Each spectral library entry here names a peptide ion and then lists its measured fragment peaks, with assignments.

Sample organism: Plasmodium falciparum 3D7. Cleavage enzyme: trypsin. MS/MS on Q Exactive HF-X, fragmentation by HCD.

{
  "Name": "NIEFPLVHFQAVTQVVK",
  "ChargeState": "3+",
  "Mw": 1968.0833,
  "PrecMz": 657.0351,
  "moz": [136.076,141.103,147.113,155.118,183.113,183.150,200.140,211.145,228.135,246.182,277.118,310.213,323.125,345.252,356.161,357.178,374.172,419.275,447.276,457.284,469.246,473.311,487.257,557.250,574.356,578.831,594.342,628.865,673.427,705.360,723.383,733.433,744.464,806.963,862.978,871.478,871.990,872.517,911.469,933.513,975.546,976.431,1019.591,1021.586,1045.566,1051.538,1070.542,1121.605,1156.653,1168.602,1220.677,1255.709,1256.697,1269.673,1368.770,1465.848,1466.858,1496.775],
  "intensity": [4,11,10,21,21,6,100,14,26,12,6,5,3,3,3,14,4,2,3,3,3,3,3,4,5,8,3,2,3,3,3,19,7,6,5,6,5,12,4,2,2,3,16,2,2,2,2,2,22,2,3,5,3,2,3,2,3,2],
  "ion": ["","","y1","","","int PL-CO","a2","int PL","b2","y2","int EF","int PLV","","y3","int EFP-H2O","b3","int EFP","","int PLVH","int FPLV","","y4","int IEFP","","y5","y10 2+","int PLVHF","","y6","","","y13 2+","y7","y14 2+","y15-NH3 2+","y15 2+","","y8","","","","","y9","","","","","","y10","","","y11","","","","y13","y13 M+1","b13"]
}
Confidence in the match: 99%

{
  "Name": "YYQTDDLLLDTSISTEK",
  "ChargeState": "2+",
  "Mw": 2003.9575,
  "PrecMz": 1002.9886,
  "moz": [143.118,147.114,159.092,169.098,173.129,187.072,214.364,214.390,221.129,249.124,292.130,299.140,310.178,326.173,327.133,332.160,350.171,385.135,411.225,431.225,434.229,443.142,455.197,464.239,512.276,532.275,549.252,554.288,556.239,577.320,611.338,625.332,664.349,669.314,682.378,712.317,765.404,779.433,781.429,811.391,813.364,814.350,880.470,912.448,993.531,995.502,999.448,1106.590,1122.592,1132.595,1133.584,1155.543,1209.632,1219.663,1246.680,1270.581,1280.655,1334.719,1335.707,1360.694,1395.686,1449.719,1550.782,1833.918],
  "intensity": [15,15,34,13,17,14,25,20,71,35,16,45,16,14,25,20,17,10,16,21,13,13,12,33,31,9,12,7,10,10,12,12,17,8,11,18,25,100,10,7,26,10,84,9,78,11,26,43,16,13,10,10,19,14,10,10,10,14,15,10,12,15,25,9],
  "ion": ["","y1","","","","","","","","","","a2","","","b2","","","","","","","","b3","y4","","","","","b4","y5","","","y6","","","","y7","","","","","","","y16-H2O 2+","","","","y10","","","","","","y11","","","","y12","","","","y13","y14",""]
}
Confidence in the match: 99%

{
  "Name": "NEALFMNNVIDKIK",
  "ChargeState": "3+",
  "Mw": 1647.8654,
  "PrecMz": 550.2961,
  "moz": [120.081,129.103,147.113,157.134,185.129,199.072,203.119,216.099,226.083,233.165,244.094,251.122,315.131,324.156,332.198,334.093,357.214,388.293,428.215,459.204,462.138,470.299,472.285,503.320,507.174,537.804,611.338,616.405,667.880,703.400,715.471,719.354,797.456,812.490,813.352,814.370,829.517,888.514,926.531,928.505,943.559,945.552,1057.576,1058.564,1074.601,1076.585,1085.563,1129.580,1164.599,1188.649,1204.655,1205.642,1221.668,1231.645,1345.731],
  "intensity": [100,49,41,34,25,36,22,72,32,24,69,32,42,21,17,11,17,32,11,7,9,18,9,37,14,30,49,90,19,14,21,5,7,6,13,5,24,3,17,6,40,4,9,5,30,7,3,2,2,1,6,3,16,4,2],
  "ion": ["immonium F","y1-H2O","y1","int AL-CO","int AL","","","a2","b2-H2O","","b2","","b3","","int ALF","","int IDK","y3","b4","int MNNV","","int IDKI","y8 2+","y4","","y9 2+","y10 2+","y5","y11 2+","y12 2+","y6","","","y7-NH3","","","y7","","y8-NH3","","y8","","y9-NH3","","y9","","","","","","","","y10","",""]
}
Confidence in the match: 99%

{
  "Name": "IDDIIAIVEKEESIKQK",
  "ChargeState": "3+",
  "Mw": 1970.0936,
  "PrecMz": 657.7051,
  "moz": [136.076,149.081,157.134,173.129,175.120,183.113,201.124,221.129,229.118,233.166,258.146,261.160,304.115,338.183,342.204,343.162,344.146,413.243,429.242,446.274,457.231,466.242,470.190,528.270,532.294,547.320,557.754,559.238,579.327,662.338,665.885,694.388,701.404,751.412,757.942,775.446,836.457,861.458,862.475,872.007,872.506,898.479,929.514,957.490,985.515,991.526,1004.509,1054.542,1056.553,1060.545,1078.567,1084.606,1101.562,1113.634,1114.511,1118.600,1127.626,1201.582,1217.672,1255.647,1282.634,1330.751,1401.793,1402.777],
  "intensity": [28,15,14,29,18,15,44,24,30,23,15,19,5,6,10,7,62,14,21,20,16,14,8,12,16,40,11,9,38,6,7,27,24,100,28,18,15,21,12,14,20,29,32,15,20,13,7,4,7,19,12,4,3,3,9,13,3,6,15,3,5,8,7,6],
  "ion": ["","","","","","","a2","","b2","","y2-NH3","","","","int DII","","b3","int DIIA","","","b4","","","","","b10-NH3 2+","","","","","y11 2+","","y12 2+","","y13 2+","","","y7","","y15 2+","y15 2+ M+1","","y16 2+","","","","","","","","","","","","","y9","","","y10","","","y11","y12",""]
}
Confidence in the match: 99%